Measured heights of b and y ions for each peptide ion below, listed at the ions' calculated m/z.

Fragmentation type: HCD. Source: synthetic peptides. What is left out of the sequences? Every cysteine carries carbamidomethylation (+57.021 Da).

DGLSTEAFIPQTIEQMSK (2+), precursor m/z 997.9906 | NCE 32
147.11	1	y1
173.06	1	b2
234.14	3	y2
286.14	8	b3
365.19	3	y3
373.17	2	b4
474.22	1	b5
493.24	7	y4
531.27	2	y9²⁺
603.26	2	b6
622.29	11	y5
674.30	7	b7
735.37	4	y6
821.37	7	b8
836.42	5	y7
934.45	2	b9
964.48	2	y8
1061.53	100	y9
1159.56	1	b11
1174.61	17	y10
1321.68	12	y11
1392.72	9	y12
1521.76	4	y13
1622.81	2	y14
1709.84	1	y15

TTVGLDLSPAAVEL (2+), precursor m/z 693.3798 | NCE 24
132.10	61	y1
203.10	9	b2
261.14	54	y2
360.21	26	y3
472.28	14	b5
599.34	100	y6
686.37	27	y7
700.39	27	b7
787.42	33	b8
955.51	25	b10
1026.55	93	b11
1125.61	63	b12
1254.66	41	b13

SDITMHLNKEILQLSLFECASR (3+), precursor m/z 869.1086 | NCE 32
175.12	25	y1
203.07	12	b2
262.15	12	y2
316.15	16	b3
493.22	22	y4
585.28	23	b10²⁺
622.26	28	y5
641.83	14	b11²⁺
685.30	16	b6
769.33	72	y6
798.38	14	b7
882.41	50	y7
912.42	18	b8
969.45	100	y8
1082.53	81	y9
1210.59	40	y10
1282.65	21	b11
1323.67	16	y11

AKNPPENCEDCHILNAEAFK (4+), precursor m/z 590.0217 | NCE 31
147.11	35	y1
183.11	6	y3²⁺
200.14	100	b2
254.65	9	b5²⁺
294.18	38	y2
314.18	74	b3
319.17	15	b6²⁺
365.22	45	y3
376.19	13	b7²⁺
411.24	39	b4
456.21	10	b8²⁺
494.26	19	y4
508.29	10	b5
521.79	25	y9²⁺
536.24	20	y13³⁺
565.30	24	y5
574.25	7	y14³⁺
601.80	64	y10²⁺
637.33	36	b6
649.62	44	y16³⁺
659.32	86	y11²⁺
679.34	57	y6
681.97	79	y17³⁺
719.98	5	y18³⁺
723.84	74	y12²⁺
726.79	4	b12²⁺
751.37	14	b7
762.68	7	y19³⁺
783.33	6	b13²⁺
792.43	81	y7
803.85	76	y13²⁺
839.87	4	b14²⁺
860.87	60	y14²⁺
905.51	29	y8
925.40	10	y15²⁺
973.92	23	y16²⁺
1022.45	7	y17²⁺
1042.57	8	y9
1202.60	3	y10
1317.63	3	y11

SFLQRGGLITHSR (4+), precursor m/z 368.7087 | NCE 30
175.12	44	y1
200.11	23	y3²⁺
235.11	18	b2
250.63	23	y4²⁺
262.15	31	y2
307.17	6	y5²⁺
363.72	2	y6²⁺
375.55	8	y10³⁺
399.21	60	y3
413.24	19	y11³⁺
462.27	2	y12³⁺
498.79	4	y9²⁺
500.26	100	y4
562.82	30	y10²⁺
613.34	18	y5
619.36	14	y11²⁺
726.43	3	y6
840.47	4	y8

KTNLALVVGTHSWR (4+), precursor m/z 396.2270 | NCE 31
175.12	14	y1
230.15	2	b2
264.66	2	b5²⁺
293.15	52	y4²⁺
343.67	20	y5²⁺
344.19	29	b3
361.20	11	y2
372.18	71	y6²⁺
421.72	82	y7²⁺
448.23	50	y3
457.28	61	b4
471.25	23	y8²⁺
527.79	9	y9²⁺
528.31	50	b5
585.29	37	y4
641.40	26	b6
686.34	12	y5
740.47	4	b7
743.36	100	y6
842.43	53	y7
941.50	5	y8

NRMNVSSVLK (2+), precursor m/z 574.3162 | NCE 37
147.11	100	y1
260.20	66	y2
308.16	9	b5²⁺
533.33	9	y5
615.30	10	b5
789.37	77	b7
888.44	88	b8
1001.52	23	b9

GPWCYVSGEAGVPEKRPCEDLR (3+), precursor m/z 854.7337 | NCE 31
155.08	22	b2
175.12	10	y1
288.20	100	y2
341.16	17	b3
403.23	3	y3
501.19	9	b4
537.28	8	y8²⁺
650.33	19	y10²⁺
664.25	5	b5
699.86	4	y11²⁺
728.37	7	y12²⁺
763.89	13	y13²⁺
789.36	8	y6
828.41	5	y14²⁺
856.92	26	y15²⁺
900.44	78	y16²⁺
949.97	52	y17²⁺
1031.50	40	y18²⁺
1111.52	36	y19²⁺
1204.56	14	y20²⁺

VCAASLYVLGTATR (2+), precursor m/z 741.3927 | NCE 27
175.12	6	y1
260.11	78	b2
276.17	6	y2
331.14	66	b3
347.20	10	y3
402.18	26	b4
440.75	1	y8²⁺
448.25	14	y4
489.21	6	b5
505.27	79	y5
602.30	12	b6
618.36	58	y6
691.86	5	y13²⁺
717.43	56	y7
765.36	11	b7
864.43	5	b8
880.49	100	y8
977.51	3	b9
993.57	40	y9
1034.53	1	b10
1080.60	64	y10
1135.58	1	b11
1151.64	41	y11
1222.68	71	y12
1382.71	2	y13

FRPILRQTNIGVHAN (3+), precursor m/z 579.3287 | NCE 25
133.06	10	y1
204.10	23	y2
304.18	10	b2
341.16	16	y3
392.25	4	b6²⁺
497.25	4	y5
563.83	4	b9²⁺
610.33	2	y6
620.37	6	b10²⁺
648.88	7	b11²⁺
698.41	100	b12²⁺
716.90	26	y13²⁺
766.94	51	b13²⁺
802.46	3	b14²⁺
953.48	2	y9

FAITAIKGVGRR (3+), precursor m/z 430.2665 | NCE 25
175.12	2	y1
219.11	19	b2
272.67	1	y5²⁺
332.20	2	b3
336.72	1	y6²⁺
373.23	1	b7²⁺
388.24	1	y3
393.26	4	y7²⁺
428.78	14	y8²⁺
433.24	1	b4
479.30	61	y9²⁺
504.28	1	b5
535.84	100	y10²⁺
544.33	1	y5
557.84	1	b11²⁺
571.36	47	y11²⁺
672.43	1	y6

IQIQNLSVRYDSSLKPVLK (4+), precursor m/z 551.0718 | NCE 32
147.11	38	y1
242.15	73	b2
260.20	20	y2
436.28	14	y8²⁺
456.32	35	y4
497.96	5	y13³⁺
573.66	5	y15³⁺
616.35	20	y16³⁺
654.05	27	y17³⁺
685.72	8	b18³⁺
697.50	6	y6
702.91	6	y12²⁺
746.43	64	y13²⁺
752.89	4	b13²⁺
802.97	34	y14²⁺
859.99	100	y15²⁺
871.56	11	y8
924.02	33	y16²⁺
1149.65	5	y10

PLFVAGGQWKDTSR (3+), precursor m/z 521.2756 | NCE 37
175.12	16	y1
211.14	71	b2
262.15	8	y2
358.21	20	b3
363.20	60	y3
396.70	5	y6²⁺
457.28	2	b4
460.73	1	y7²⁺
478.23	49	y4
489.24	17	y8²⁺
517.75	43	y9²⁺
553.27	90	y10²⁺
602.81	34	y11²⁺
606.32	50	y5
676.34	19	y12²⁺
732.88	2	y13²⁺
792.40	61	y6
920.46	8	y7
977.48	19	y8
1034.50	60	y9
1105.54	100	y10
1204.61	18	y11

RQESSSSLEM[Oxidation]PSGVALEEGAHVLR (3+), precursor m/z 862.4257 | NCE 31
175.12	27	y1
262.67	6	y4²⁺
288.20	17	y2
326.70	4	y6²⁺
387.27	17	y3
391.22	5	y7²⁺
414.21	8	b3
438.21	11	b8²⁺
455.74	4	y8²⁺
502.74	25	b9²⁺
512.28	13	y9²⁺
524.33	21	y4
547.80	16	y10²⁺
576.25	24	b10²⁺
588.27	10	b5
595.37	6	y5
625.85	6	y12²⁺
652.39	44	y6
668.30	4	b12²⁺
669.36	7	y13²⁺
675.31	22	b6
696.81	8	b13²⁺
717.89	52	y14²⁺
746.34	24	b14²⁺
762.34	38	b7
781.43	39	y7
781.86	18	b15²⁺
838.40	7	b16²⁺
875.42	55	b8
910.47	71	y8
912.47	6	y17²⁺
1004.46	94	b9
1023.56	56	y9
1094.60	100	y10
1151.50	86	b10
1193.66	15	y11
1250.69	35	y12
1337.72	13	y13
1392.61	9	b13
1434.77	64	y14
1491.67	6	b14